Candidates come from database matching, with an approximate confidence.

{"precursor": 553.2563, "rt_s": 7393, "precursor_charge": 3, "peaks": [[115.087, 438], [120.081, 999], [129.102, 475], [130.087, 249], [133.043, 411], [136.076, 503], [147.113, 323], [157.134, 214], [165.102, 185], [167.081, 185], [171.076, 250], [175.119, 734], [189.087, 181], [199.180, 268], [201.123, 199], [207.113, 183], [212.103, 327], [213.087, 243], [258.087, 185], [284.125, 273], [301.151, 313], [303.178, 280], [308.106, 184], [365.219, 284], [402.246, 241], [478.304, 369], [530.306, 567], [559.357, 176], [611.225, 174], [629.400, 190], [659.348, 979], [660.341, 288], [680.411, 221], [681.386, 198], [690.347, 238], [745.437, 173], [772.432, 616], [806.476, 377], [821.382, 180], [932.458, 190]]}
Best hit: FC[Carbamidomethyl]SFSPC[Carbamidomethyl]IEQVQR [very strong, 99%]
Precursor error: +5.0 ppm
Bonds covered: 8 of 12
From protein: tRNA (adenine(58)-N(1))-methyltransferase catalytic subunit TRMT61A (TRMT61A, Q96FX7)
Neutral mass: 1656.747 Da
Ion assignments: immonium F 120.081; y5 659.348; y1 175.119; y6 772.432; y4 530.306; immonium C(cam) 133.043; y2 303.178; y3 402.246; y7 932.458; b2 308.106; b5-H2O 611.225

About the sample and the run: The sample originates from Homo sapiens. Experimental condition: material: cell line; strain: COV318. The enzyme used for digestion was trypsin. The method of fragmentation was HCD.